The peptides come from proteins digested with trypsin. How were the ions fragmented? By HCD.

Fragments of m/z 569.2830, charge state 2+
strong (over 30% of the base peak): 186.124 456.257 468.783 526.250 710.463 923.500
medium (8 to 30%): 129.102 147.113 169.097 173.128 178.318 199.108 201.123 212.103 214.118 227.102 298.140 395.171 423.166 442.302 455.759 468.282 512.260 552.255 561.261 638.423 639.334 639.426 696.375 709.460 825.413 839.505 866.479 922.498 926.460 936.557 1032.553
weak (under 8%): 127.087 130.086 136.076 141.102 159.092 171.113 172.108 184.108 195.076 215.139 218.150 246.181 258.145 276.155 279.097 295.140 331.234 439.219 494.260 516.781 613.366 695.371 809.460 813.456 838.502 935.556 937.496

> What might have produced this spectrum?
1. NPTWLSYEK (99%)

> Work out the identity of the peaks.
- y1, 147.113
- y2, 276.155
- y3, 439.219
- y4, 526.250
- y5, 639.334
- y6, 825.413
- y7, 926.460
- y8++, 512.260
- b2, 212.103
- y1-H2O, 129.102
- y1-NH3, 130.086
- y2-H2O, 258.145
- b2-NH3, 195.076
- b3-H2O, 295.140
- a2, 184.108
- immonium Y, 136.076
- immonium W, 159.092
Probable second peptide in the scan: ISPEAPVPVVK, charge 2, m/z 568.34; its peaks: b2 201.123, y2 246.181, y4 442.302, y6 638.423, y7 709.460, y8 838.502, y9 935.556